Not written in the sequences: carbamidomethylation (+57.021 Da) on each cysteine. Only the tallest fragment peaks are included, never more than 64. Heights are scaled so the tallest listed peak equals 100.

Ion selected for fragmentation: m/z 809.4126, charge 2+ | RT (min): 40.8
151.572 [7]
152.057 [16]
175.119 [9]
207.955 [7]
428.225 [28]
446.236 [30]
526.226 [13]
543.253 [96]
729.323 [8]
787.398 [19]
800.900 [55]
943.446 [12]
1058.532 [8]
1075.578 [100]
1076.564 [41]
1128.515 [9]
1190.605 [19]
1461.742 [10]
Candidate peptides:
1. RAAEN[+0.9840]GETIGQLTTR 99%
Modified residues: deamidation on N5 | Elemental formula: C65H112N22O26 | Matched intensity: 75% | Backbone bonds with an ion: 7 of 14 | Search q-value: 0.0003 | Species: Cupriavidus metallidurans
Annotation: 1075.578 y10; 543.253 b5; 800.900 precursor-NH3++; 428.225 b4; 1190.605 y11; 526.226 b5-NH3; 943.446 b9; 1461.742 y14; 175.119 y1; 1128.515 b11; 1058.532 y10-NH3; 729.323 b7

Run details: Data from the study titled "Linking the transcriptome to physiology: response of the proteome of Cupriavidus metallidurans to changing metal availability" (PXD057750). Organism: Cupriavidus metallidurans CH34. The sample: medium: Tris-buffered mineral salt medium with sodium gluconate. Proteolysis: trypsin. Acquisition details: instrument Orbitrap Exploris 480, fragmentation HCD.